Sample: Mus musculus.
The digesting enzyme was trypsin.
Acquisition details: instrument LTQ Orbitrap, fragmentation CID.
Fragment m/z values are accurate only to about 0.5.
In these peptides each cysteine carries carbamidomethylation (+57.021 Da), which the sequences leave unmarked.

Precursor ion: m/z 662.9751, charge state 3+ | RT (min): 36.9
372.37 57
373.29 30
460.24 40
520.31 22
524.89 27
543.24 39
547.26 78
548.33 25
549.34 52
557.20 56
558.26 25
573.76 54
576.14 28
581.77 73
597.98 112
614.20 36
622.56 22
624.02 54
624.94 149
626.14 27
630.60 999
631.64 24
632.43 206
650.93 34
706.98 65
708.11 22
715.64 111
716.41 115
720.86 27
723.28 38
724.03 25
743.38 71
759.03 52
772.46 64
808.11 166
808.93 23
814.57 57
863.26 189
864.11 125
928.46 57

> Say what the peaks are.
y4 460.24
y5 +S 547.26
y7 +PV 743.38
y11^2 632.43
y13^2 +LS(ph) 772.46
y16^2 +LQA 928.46
b5 557.20
b12^2 720.86
b10-H3PO4^2 573.76
b13-H3PO4^2 or y12^2 715.64
y14^2 or b14^2 808.11
y15-H2O^2 or y15-NH3^2 863.26
prec-H3PO4^3 630.60
y5 iso1 548.33
b5 iso1 558.26

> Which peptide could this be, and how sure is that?
- MLQALS(ph)PKQS(ph)PVSSPTR (99%)

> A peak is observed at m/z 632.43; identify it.
m/z 632.43 is due to y11^2, that is, the last 11 residues (PKQSPVSSPTR), charge 2+.

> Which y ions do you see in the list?
y4, y5, y7, y11, y13 and y16.

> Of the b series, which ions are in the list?
b5 and b12.

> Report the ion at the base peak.
The signal at m/z 630.60 corresponds to prec-H3PO4^3, namely the whole peptide after loss of phosphoric acid.